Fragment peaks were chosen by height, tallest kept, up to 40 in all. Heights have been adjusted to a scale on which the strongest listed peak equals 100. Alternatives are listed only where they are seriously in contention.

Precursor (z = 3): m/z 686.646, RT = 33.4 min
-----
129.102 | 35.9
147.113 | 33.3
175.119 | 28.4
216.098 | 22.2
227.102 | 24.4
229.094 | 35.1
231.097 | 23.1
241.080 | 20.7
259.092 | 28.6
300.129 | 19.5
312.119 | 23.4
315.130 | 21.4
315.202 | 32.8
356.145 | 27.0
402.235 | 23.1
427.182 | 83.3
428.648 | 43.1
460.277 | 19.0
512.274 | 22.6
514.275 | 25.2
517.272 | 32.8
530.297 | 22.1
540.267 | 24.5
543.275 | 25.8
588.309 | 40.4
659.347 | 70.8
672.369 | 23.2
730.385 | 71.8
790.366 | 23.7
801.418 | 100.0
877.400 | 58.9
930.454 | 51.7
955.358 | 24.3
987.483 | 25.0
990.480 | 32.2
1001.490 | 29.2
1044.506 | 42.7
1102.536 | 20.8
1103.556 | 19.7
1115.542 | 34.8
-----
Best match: C[Carbamidomethyl]GQEEHDVLLSNEEDRK, probability 0.90
Calculated mass: 2056.9120 Da
Share of listed intensity explained: 23%
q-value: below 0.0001
Precursor neutral mass: 2056.916 Da
Order taken from the database: C1-D7, N12-R16
Peaks accounted for:
- y1-H2O+, 129.10
- y1+, 147.11
- internal GQE, 315.13
- b7++, 428.65
- y9-H2O++, 543.28
- y6+, 790.37
- y7+, 877.40
- b8+, 955.36
- y8+, 990.48
- y9+, 1103.56
Likely interfering peptide: EEAGGEAAAAAAAER (2+, m/z 687.32): y1+ 175.12, b2+ 259.09, y5+ 517.27, y6+ 588.31, y7+ 659.35, y8+ 730.39, y9+ 801.42, y11+ 987.48, y12+ 1044.51, y13+ 1115.54

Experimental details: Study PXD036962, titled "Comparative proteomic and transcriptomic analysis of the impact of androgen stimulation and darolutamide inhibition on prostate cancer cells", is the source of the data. The sample originates from Homo sapiens. Peptides were generated by digestion with trypsin. Fragment spectra were generated by HCD and measured on Q Exactive Plus.